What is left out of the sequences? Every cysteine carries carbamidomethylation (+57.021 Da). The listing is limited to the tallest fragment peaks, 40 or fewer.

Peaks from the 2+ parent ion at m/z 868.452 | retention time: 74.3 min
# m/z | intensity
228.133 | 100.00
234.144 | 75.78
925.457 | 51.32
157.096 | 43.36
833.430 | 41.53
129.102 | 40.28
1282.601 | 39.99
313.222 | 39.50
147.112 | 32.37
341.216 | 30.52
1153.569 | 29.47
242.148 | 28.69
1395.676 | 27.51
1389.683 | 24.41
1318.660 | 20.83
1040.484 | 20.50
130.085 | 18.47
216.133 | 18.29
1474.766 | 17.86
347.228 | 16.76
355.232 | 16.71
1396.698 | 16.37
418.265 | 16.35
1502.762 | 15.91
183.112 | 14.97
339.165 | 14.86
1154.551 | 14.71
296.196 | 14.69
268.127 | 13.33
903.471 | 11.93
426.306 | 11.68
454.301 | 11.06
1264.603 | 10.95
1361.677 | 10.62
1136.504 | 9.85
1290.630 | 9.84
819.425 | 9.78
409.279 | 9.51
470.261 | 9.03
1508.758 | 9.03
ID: VGALLELDGPTTEALSK + a sodium ion in place of a proton (+21.982 Da) (site open) [fairly high, 90%]
From protein: Cyanate hydratase (cynS, A0A0K2GAS4)
Protein's organism: Nitrospira moscoviensis
Neutral mass: 1734.889 Da
Fragment assignments: y1 (147.112); y2 (234.144); y3 (347.228); y4 (418.265); y9 (903.471); y10 (1040.484); y11 (1153.569); y12 (1282.601); y13 (1395.676); y14 (1508.758); b2 (157.096); b3 (228.133); b4 (341.216); b5 (454.301); b8 (833.430); b13 (1318.660); b14 (1389.683); b15 (1502.762); y1-NH3 (130.085); y2-H2O (216.133); y12-H2O (1264.603); a2 (129.102); a4 (313.222); a5 (426.306); a14 (1361.677); a15 (1474.766); int(GAL) (242.148); int(GALL) (355.232)

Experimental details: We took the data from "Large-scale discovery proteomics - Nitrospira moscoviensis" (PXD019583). The material is from Nitrospira moscoviensis. Sample details: run type: fraction series; strain: M-1; genome: NZ_CP011801.1; material: cells; medium: NOB mineral salts medium with nitrite; setting: membrane bioreactor, steady state; extract: soluble protein fraction, high pH reversed-phase fractionated; fraction: high pH fraction 4. The sample was digested using trypsin. Instrument: Q Exactive.